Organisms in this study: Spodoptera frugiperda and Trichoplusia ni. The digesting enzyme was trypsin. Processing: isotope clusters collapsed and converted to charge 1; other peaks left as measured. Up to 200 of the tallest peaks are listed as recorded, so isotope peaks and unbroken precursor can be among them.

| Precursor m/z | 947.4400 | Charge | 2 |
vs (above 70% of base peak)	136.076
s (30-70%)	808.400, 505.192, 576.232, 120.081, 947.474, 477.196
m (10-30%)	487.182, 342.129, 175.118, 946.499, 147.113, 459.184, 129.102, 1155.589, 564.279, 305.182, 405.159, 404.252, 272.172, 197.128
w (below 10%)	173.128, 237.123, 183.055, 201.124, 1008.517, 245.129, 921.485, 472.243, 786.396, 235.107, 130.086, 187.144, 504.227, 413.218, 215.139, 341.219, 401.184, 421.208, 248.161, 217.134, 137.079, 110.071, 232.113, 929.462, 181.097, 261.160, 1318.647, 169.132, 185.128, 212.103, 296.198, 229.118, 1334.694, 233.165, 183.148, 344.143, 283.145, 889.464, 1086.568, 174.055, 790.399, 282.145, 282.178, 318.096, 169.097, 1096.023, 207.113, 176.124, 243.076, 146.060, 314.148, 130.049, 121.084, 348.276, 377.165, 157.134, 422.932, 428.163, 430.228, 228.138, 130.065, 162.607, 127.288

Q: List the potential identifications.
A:
1) [Gln->pyro-Glu]-QETYAYFSLPFC[Carbamidomethyl]VGTK [very strong, 99%]

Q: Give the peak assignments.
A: 147.113 y1 | 248.161 y2 | 305.182 y3 | 404.252 y4 | 564.279 y5 | 808.400 y7 | 921.485 y8 | 1008.517 y9 | 1155.589 y10 | 1318.647 y11 | 342.129 b3 | 505.192 b4 | 576.232 b5 | 129.102 y1-H2O | 130.086 y1-NH3 | 790.399 y7-H2O | 487.182 b4-H2O | 477.196 a4 | 173.128 internal SL-CO | 201.124 internal SL | 207.113 internal YA-CO | 217.134 internal PF-CO | 235.107 internal YA | 245.129 internal PF | 405.159 internal PFC[Carbamidomethyl] | 504.227 internal PFC[Carbamidomethyl]V | 120.081 immonium F | 136.076 immonium Y | 121.084 immonium F isotope | 137.079 immonium Y isotope

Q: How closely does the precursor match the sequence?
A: The theoretical value, m/z 947.4400, yields a relative error of 0.0 ppm.